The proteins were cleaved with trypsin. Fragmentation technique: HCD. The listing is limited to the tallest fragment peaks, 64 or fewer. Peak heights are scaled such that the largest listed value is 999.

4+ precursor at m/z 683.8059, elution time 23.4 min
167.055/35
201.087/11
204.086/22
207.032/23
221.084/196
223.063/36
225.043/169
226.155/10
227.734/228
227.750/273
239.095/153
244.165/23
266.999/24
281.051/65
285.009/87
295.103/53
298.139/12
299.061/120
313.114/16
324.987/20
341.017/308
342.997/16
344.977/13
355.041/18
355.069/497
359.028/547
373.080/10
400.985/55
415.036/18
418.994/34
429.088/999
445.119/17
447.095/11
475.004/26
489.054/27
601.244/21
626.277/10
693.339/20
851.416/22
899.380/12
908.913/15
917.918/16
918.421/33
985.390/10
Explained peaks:
244.165 y2
693.339 y7
851.416 y9
917.918 y20++
201.087 b2
601.244 b6
226.155 y2-H2O
908.913 y20-H2O++
918.421 y20++ isotope
Hits:
1) EAAEAEPAEPGSPSAETEGASASSTSSPK - 60%
Precursor neutral mass: 2731.194 Da